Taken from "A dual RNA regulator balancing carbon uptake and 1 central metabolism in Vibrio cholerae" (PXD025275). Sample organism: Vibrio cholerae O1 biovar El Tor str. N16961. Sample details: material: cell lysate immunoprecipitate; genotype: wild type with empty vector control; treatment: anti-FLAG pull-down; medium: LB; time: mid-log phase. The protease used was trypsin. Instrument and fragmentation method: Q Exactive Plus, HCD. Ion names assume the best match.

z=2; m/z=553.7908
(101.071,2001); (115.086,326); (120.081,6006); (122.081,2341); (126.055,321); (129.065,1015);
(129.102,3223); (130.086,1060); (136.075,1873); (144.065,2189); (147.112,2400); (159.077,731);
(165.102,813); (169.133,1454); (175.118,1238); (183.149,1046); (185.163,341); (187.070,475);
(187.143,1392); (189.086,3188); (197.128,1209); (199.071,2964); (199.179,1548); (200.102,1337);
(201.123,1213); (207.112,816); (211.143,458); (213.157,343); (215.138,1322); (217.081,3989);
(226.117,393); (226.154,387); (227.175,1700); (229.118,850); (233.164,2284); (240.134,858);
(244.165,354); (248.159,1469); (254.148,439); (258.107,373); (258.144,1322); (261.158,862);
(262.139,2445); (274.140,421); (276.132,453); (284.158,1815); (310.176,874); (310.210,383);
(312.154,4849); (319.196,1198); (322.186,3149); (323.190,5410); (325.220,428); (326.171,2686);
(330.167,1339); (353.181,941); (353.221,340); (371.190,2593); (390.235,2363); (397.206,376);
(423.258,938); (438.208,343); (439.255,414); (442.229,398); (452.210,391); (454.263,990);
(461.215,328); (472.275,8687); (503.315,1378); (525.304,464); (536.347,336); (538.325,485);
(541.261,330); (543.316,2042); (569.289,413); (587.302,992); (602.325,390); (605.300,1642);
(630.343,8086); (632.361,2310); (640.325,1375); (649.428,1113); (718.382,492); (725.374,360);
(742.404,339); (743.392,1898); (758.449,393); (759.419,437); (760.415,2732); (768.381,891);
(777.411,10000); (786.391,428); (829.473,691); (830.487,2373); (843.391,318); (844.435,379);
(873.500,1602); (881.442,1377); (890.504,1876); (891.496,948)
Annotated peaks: {"y1 +K": 147.112, "y2 +D": 262.139, "y4 +PI": 472.275, "y5 +A": 543.316, "y6 +S": 630.343, "y7 +F": 777.411, "y8 +L": 890.504, "b2 +DT": 217.081, "b3 +L": 330.167, "y1-H2O": 129.102, "y1-NH3": 130.086, "y4-H2O": 454.263, "y5-H2O": 525.304, "b2-H2O": 199.071, "b3-H2O": 312.154, "a2": 189.086, "internal PID": 326.171, "internal APID": 397.206, "Imm-F": 120.081}
Top candidate: DTLFSAPIDK - confident, 99%
Elemental formula: C50H79N11O17 | Mass error: +1.4 ppm | Share of listed intensity explained: 43% | Bonds covered: 7 of 9 | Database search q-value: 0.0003 | From protein: Carboxy-S-adenosyl-L-methionine synthase (cmoA, Q9KSU2) | Residues: 9-18 | Order not shown by the fragments: D1-T2, P7-I8